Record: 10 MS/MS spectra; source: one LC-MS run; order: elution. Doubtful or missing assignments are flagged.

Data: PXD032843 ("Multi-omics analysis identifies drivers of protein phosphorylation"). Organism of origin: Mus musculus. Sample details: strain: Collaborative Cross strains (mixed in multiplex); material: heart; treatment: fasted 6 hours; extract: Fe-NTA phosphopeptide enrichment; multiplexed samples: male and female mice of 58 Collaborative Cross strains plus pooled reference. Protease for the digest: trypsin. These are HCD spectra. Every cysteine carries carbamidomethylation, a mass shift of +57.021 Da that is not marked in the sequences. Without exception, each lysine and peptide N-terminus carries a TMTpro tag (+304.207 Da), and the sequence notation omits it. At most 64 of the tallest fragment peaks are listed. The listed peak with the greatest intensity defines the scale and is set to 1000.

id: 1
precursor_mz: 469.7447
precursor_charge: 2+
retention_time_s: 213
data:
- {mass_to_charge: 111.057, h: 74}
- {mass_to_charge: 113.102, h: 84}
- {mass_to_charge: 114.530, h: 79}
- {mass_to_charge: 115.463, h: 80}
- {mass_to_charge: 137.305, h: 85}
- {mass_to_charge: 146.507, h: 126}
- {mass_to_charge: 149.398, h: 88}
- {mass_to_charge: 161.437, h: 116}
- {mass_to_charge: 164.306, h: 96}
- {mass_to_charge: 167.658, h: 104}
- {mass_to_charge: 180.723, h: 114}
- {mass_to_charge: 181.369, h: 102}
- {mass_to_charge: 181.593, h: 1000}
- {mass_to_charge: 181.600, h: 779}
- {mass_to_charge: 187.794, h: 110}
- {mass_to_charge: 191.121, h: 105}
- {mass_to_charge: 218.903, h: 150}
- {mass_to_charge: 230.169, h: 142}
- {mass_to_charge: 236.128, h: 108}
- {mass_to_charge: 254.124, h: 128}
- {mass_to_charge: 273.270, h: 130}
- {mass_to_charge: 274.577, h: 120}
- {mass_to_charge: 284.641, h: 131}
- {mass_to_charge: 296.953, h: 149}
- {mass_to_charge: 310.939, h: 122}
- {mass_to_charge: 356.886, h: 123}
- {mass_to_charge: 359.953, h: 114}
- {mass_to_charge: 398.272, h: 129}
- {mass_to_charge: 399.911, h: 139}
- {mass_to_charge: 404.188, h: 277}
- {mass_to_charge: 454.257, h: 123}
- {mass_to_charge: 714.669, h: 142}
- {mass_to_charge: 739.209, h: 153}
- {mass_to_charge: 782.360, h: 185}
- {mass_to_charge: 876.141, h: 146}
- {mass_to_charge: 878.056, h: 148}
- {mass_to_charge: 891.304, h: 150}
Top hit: unassigned

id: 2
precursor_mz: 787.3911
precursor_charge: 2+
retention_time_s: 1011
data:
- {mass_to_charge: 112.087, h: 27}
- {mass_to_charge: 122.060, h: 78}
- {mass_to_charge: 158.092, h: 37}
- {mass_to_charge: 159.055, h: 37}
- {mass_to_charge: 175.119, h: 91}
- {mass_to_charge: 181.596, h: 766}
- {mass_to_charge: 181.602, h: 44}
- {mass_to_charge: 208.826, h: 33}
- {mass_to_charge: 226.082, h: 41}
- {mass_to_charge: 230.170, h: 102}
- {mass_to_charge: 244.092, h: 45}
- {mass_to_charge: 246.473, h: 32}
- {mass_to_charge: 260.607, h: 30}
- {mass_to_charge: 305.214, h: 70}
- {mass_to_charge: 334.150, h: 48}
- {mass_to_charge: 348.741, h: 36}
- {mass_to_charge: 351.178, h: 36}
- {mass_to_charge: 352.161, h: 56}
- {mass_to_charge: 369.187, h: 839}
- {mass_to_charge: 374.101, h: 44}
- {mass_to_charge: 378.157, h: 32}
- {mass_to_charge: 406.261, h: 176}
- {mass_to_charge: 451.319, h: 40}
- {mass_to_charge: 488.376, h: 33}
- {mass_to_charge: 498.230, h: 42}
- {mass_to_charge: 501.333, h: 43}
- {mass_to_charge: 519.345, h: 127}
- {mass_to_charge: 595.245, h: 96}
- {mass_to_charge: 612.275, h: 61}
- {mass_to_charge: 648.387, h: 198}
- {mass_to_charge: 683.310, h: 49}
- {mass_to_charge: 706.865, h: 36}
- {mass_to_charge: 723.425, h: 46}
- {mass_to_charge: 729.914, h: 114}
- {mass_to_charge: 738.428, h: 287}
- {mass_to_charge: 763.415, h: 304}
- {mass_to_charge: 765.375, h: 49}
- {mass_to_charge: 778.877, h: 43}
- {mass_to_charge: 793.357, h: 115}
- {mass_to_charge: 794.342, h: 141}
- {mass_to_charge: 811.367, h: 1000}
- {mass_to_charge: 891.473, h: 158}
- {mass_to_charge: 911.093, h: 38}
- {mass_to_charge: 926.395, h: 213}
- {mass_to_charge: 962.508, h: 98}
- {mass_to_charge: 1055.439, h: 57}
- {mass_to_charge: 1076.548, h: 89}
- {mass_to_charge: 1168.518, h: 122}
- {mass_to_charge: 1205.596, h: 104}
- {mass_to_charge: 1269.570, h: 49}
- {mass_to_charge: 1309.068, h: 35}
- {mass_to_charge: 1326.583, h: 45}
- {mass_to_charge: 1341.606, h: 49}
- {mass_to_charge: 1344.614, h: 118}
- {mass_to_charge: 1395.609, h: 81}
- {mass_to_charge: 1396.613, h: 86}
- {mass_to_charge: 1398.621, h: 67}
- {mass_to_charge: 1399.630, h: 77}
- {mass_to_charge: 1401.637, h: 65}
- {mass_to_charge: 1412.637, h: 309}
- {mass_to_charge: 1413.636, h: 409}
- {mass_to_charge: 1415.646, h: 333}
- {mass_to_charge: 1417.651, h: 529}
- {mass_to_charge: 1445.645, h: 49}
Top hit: no confident match

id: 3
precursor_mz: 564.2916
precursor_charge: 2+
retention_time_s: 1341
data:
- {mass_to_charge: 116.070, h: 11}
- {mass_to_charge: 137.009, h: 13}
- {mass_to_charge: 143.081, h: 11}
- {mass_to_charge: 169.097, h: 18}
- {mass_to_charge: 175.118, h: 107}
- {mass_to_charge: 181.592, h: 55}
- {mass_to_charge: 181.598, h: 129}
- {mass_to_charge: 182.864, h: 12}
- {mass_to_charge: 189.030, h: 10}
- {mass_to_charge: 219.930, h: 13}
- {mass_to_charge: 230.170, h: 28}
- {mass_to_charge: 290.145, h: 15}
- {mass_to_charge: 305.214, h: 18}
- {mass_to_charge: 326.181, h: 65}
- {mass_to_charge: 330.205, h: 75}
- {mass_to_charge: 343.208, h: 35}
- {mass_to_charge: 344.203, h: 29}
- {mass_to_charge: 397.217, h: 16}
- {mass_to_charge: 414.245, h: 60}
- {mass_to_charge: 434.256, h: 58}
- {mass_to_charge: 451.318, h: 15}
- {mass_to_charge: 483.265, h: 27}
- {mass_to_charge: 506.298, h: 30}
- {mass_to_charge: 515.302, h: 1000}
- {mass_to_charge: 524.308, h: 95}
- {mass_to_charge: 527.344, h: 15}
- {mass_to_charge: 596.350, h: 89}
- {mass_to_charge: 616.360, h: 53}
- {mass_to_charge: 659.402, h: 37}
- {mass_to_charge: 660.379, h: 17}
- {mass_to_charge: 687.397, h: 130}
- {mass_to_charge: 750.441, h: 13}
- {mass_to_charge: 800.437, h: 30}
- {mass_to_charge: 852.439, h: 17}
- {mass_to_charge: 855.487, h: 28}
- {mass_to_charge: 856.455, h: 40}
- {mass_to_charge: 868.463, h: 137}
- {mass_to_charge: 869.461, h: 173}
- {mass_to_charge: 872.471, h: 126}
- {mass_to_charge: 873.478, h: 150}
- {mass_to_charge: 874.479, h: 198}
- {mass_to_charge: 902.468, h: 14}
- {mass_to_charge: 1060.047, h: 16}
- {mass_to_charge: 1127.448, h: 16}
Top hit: ELS[Phospho]APAR
Confidence in the match: 90%
Peak identities: {"y1": 175.118, "y3": 343.208, "y4": 414.245, "b1": 434.256, "y3-NH3": 326.181, "y4-NH3": 397.217, "y5-H3PO4": 483.265, "y6-H3PO4": 596.350, "b3-H3PO4": 616.360, "b4-H3PO4": 687.397, "b6-H3PO4": 855.487, "prec-H3PO4²⁺": 515.302, "AP internal": 169.097, "intact tag": 305.214}

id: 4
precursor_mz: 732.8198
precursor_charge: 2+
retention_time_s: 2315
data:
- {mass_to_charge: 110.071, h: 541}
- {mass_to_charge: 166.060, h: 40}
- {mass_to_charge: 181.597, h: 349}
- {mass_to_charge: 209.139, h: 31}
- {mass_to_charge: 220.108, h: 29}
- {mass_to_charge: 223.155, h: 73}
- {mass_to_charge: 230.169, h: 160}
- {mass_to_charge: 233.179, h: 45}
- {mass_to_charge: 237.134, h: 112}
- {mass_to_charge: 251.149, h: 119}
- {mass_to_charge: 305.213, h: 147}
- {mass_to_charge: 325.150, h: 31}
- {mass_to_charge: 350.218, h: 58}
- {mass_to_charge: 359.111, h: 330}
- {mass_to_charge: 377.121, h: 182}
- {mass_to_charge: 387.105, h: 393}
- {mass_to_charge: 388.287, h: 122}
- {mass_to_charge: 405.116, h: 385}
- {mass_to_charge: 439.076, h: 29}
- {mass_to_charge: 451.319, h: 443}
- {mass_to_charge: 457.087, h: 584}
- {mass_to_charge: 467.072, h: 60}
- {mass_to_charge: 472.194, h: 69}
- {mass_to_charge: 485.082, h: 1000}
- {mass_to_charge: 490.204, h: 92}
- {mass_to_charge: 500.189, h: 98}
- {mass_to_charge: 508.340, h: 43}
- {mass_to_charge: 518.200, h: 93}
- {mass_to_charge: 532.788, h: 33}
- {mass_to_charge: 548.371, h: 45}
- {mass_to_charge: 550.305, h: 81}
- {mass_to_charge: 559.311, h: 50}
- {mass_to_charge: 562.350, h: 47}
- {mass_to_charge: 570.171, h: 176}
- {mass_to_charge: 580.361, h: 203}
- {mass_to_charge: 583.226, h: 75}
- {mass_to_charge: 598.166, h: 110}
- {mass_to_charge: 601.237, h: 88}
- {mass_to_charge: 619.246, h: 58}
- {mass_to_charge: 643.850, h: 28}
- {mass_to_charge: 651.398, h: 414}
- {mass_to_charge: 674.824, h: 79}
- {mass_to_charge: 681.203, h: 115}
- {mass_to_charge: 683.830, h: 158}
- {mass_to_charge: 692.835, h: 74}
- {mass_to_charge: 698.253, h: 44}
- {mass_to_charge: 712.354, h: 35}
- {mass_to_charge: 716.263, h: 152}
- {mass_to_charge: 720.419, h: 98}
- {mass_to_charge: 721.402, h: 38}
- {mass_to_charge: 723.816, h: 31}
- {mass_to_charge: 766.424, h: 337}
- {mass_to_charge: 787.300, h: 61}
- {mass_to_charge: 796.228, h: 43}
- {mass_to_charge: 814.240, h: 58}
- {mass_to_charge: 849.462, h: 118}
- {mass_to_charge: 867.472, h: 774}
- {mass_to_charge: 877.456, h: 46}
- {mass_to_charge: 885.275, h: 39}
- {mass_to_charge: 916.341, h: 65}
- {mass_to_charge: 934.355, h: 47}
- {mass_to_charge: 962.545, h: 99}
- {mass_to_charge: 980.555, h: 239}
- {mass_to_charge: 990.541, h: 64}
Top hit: none found

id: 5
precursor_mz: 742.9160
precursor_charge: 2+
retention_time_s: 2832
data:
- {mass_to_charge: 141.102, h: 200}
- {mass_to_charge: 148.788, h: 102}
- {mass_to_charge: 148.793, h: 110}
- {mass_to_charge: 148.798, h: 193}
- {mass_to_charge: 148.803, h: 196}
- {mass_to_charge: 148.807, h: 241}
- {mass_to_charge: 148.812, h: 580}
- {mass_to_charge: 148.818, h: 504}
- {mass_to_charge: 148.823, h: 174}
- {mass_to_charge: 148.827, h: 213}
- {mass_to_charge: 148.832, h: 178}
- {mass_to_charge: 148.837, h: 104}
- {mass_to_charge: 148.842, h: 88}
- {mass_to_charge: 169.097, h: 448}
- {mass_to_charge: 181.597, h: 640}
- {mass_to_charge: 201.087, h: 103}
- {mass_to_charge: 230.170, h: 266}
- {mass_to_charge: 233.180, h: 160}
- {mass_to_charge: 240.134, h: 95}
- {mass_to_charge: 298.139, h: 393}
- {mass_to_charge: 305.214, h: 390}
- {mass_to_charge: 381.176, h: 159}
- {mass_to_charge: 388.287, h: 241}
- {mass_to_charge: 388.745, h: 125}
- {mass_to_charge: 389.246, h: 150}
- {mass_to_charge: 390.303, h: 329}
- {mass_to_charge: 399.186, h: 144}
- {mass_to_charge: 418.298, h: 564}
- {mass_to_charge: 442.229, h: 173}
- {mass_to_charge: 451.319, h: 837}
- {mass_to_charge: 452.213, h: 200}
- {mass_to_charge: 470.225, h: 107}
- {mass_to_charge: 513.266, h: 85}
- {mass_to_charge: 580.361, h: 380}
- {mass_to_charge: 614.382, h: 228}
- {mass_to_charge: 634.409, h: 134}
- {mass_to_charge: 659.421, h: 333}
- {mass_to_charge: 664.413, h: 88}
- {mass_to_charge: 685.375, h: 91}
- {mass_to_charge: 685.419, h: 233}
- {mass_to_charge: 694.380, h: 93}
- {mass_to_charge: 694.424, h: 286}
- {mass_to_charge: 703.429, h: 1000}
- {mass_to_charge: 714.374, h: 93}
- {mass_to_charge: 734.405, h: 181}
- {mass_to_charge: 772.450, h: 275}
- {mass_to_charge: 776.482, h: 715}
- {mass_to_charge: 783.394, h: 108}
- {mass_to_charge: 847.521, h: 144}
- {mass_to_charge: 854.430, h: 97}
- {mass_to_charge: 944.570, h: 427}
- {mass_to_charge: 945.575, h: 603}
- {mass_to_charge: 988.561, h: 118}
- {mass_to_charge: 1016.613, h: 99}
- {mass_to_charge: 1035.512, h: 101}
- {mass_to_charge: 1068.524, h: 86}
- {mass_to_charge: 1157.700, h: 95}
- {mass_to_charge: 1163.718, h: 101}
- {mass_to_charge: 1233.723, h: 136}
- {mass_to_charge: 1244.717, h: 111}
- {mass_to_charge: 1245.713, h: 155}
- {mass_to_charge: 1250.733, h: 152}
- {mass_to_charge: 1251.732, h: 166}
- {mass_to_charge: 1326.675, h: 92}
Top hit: no peptide assigned

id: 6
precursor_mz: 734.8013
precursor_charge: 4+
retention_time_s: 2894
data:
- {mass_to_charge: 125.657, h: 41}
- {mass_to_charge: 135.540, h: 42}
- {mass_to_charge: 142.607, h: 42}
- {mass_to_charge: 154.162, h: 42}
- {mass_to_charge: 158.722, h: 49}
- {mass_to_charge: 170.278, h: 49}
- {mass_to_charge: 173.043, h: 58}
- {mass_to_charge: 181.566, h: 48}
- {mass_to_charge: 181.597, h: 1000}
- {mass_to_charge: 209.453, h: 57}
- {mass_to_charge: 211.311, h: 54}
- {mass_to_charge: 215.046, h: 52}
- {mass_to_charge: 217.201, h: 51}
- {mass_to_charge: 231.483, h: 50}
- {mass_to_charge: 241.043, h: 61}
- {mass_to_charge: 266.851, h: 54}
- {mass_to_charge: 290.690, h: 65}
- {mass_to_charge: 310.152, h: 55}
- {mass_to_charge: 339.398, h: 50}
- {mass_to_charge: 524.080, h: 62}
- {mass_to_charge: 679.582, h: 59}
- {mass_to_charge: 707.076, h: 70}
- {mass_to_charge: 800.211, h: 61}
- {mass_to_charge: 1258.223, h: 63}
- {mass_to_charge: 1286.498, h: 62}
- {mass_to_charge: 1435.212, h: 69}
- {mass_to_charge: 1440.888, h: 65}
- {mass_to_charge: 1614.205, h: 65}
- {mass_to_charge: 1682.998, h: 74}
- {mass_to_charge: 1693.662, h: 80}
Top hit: none found

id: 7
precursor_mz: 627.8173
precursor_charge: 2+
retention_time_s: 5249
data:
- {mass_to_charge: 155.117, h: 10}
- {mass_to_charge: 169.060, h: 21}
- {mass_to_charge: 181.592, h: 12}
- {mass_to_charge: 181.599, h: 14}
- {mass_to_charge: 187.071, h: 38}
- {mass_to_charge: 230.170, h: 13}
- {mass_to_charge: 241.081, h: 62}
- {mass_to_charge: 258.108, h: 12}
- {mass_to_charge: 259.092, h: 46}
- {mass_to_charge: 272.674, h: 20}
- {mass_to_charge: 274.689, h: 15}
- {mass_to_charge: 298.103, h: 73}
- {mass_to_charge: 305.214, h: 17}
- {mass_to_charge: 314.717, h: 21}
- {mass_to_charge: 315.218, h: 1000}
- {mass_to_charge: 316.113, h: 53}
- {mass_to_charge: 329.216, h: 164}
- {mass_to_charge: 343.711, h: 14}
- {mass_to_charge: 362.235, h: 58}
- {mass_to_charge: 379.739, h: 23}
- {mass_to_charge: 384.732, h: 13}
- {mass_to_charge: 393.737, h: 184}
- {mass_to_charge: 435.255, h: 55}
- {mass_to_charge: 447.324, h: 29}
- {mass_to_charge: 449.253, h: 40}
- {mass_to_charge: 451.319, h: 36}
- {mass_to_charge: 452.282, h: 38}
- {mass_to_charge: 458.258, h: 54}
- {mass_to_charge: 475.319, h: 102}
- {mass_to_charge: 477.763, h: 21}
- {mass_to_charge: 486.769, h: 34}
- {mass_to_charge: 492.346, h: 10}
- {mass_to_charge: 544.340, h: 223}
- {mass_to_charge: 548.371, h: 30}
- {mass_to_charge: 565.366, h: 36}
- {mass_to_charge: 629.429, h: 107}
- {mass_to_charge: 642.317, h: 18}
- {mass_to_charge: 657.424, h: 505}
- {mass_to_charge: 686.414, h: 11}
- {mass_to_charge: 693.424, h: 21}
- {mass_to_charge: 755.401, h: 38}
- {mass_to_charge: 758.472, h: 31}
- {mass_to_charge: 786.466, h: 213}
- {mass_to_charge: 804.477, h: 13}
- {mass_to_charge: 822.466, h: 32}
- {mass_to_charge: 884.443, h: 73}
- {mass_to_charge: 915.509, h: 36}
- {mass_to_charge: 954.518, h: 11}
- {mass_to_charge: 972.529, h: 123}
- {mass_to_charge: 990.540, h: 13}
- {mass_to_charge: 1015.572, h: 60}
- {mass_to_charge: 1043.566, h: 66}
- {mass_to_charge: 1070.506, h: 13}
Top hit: no confident match

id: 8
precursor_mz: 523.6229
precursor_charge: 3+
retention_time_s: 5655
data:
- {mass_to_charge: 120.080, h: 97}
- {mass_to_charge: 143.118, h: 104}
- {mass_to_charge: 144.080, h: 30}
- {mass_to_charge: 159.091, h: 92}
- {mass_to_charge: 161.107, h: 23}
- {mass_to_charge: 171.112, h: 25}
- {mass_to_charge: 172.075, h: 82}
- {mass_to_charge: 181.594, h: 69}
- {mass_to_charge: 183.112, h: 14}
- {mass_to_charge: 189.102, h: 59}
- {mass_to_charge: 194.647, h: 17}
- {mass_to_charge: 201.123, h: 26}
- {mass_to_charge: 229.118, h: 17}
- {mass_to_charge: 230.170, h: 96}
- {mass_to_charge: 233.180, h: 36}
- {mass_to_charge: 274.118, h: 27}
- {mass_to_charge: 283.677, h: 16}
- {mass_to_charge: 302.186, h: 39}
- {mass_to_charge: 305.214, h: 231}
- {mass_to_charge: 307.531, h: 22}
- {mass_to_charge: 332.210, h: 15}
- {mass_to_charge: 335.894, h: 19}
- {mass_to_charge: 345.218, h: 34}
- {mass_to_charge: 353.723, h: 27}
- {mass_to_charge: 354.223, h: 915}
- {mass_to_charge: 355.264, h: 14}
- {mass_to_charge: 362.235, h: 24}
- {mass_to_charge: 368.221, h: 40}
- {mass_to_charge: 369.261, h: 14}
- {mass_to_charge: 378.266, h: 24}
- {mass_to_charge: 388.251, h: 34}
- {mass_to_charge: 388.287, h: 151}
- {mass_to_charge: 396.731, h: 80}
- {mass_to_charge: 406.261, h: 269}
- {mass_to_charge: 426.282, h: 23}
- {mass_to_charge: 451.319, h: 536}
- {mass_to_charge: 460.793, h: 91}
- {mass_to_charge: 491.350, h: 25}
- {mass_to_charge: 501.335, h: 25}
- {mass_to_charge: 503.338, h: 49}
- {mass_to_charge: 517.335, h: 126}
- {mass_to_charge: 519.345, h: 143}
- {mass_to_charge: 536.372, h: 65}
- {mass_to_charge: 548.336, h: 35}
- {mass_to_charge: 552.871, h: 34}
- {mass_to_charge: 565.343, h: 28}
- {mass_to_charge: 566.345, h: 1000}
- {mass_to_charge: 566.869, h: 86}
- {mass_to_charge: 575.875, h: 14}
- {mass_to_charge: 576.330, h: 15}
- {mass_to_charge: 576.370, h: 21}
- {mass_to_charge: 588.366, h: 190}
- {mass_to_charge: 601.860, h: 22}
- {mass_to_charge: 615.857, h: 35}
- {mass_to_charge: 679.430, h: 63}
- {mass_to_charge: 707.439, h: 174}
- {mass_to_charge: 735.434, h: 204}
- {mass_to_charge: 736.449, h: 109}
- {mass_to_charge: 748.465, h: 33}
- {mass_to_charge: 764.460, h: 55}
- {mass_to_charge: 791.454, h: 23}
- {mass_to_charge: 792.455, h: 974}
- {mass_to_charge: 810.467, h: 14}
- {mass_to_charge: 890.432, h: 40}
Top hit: TLS[Phospho]FGLDK
Confidence in the match: 99%
Peak identities: {"y1": 451.319, "y2": 566.345, "y2²⁺": 283.677, "y3": 679.430, "y4": 736.449, "b1": 406.261, "b2": 519.345, "b5": 890.432, "y2-H2O": 548.336, "b2-H2O": 501.335, "b3-H3PO4": 588.366, "b4-H3PO4": 735.434, "b5-H3PO4": 792.455, "a1": 378.266, "a2": 491.350, "GL-CO internal": 143.118, "GL internal": 171.112, "LD-CO internal": 201.123, "LD internal": 229.118, "imm. F": 120.080, "intact tag": 305.214}

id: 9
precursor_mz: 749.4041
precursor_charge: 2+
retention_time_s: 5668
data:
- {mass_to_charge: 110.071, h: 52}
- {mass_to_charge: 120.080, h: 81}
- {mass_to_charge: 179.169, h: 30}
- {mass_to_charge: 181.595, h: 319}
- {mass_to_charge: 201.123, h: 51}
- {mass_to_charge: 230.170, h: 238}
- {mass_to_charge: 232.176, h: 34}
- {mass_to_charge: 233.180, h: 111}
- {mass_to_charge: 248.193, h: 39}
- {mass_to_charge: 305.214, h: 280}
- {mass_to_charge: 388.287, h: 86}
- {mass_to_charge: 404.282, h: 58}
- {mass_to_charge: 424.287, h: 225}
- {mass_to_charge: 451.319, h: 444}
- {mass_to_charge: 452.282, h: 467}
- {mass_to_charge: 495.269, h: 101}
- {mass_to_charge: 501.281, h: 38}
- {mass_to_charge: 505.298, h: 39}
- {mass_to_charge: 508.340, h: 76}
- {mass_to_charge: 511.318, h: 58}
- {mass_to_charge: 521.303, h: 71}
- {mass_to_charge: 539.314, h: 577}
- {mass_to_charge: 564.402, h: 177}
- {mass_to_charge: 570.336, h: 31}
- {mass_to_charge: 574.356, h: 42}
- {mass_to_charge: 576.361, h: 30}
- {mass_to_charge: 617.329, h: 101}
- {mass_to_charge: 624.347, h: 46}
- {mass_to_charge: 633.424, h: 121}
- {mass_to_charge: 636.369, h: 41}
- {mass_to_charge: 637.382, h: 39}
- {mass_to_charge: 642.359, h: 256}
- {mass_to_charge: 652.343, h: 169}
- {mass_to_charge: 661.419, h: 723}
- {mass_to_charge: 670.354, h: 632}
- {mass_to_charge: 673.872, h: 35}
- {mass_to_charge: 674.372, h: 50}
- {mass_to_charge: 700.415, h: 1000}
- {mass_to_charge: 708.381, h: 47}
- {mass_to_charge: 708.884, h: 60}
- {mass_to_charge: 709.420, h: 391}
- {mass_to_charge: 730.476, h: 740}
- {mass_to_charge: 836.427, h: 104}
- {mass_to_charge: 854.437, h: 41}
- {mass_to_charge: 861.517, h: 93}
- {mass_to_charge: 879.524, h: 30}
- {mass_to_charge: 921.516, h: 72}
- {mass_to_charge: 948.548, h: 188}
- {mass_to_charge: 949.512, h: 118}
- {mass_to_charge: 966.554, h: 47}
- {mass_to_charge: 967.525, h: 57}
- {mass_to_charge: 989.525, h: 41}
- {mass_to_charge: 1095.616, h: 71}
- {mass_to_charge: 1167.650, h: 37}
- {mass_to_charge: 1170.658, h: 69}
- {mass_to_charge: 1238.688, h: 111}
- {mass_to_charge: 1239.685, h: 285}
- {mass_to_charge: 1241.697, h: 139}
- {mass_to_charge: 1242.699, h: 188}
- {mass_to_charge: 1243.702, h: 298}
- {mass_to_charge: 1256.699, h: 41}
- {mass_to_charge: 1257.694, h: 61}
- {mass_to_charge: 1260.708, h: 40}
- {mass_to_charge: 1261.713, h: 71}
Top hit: FSMPS[Phospho]LK
Confidence in the match: 90%
Peak identities: {"y1": 451.319, "y2": 564.402, "b1": 452.282, "b2": 539.314, "b3": 670.354, "y3-H3PO4": 633.424, "y4-H3PO4": 730.476, "y5-H3PO4": 861.517, "y6-H3PO4": 948.548, "b2-H2O": 521.303, "b3-H2O": 652.343, "b5-H3PO4": 836.427, "b6-H3PO4": 949.512, "a1": 424.287, "a2": 511.318, "a3": 642.359, "prec-H3PO4²⁺": 700.415, "imm. F": 120.080, "intact tag": 305.214}

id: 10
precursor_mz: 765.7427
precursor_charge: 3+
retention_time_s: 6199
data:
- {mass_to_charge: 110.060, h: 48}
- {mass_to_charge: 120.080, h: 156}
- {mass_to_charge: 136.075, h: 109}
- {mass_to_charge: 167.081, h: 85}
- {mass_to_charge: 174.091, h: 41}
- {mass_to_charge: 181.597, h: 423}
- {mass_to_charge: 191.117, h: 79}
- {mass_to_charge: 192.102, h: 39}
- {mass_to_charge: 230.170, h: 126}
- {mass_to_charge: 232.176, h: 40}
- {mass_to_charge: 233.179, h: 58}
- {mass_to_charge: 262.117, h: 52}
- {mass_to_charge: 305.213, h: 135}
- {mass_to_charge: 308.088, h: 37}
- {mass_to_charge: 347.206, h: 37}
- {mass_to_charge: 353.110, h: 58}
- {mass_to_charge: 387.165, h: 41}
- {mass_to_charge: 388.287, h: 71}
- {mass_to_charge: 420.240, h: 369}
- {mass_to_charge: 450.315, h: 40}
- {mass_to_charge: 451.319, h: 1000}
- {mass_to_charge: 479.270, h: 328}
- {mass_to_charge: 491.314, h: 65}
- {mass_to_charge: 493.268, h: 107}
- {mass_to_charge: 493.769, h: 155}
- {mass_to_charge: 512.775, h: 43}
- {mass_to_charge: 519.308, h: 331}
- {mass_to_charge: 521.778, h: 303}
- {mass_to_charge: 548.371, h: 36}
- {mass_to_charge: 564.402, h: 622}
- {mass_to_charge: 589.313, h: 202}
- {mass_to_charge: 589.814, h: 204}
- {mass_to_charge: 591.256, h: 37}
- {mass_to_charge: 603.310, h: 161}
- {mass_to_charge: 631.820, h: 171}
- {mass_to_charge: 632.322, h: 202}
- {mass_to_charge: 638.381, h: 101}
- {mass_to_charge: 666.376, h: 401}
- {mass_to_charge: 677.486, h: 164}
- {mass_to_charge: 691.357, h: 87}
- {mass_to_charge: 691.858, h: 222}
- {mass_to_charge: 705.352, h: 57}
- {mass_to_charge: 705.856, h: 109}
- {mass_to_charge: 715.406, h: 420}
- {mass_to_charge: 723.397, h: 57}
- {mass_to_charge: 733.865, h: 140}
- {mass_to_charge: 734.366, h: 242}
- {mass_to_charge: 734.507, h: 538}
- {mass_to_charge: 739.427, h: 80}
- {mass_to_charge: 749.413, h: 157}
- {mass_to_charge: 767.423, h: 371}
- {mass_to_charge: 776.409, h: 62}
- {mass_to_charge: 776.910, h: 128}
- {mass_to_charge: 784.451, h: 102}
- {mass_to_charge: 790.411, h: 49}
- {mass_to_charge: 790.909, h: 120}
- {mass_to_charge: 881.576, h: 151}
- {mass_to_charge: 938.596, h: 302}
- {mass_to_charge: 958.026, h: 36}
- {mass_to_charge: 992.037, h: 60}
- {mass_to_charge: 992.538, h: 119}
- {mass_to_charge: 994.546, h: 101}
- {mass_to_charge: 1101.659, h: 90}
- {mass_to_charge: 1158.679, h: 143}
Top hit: no peptide assigned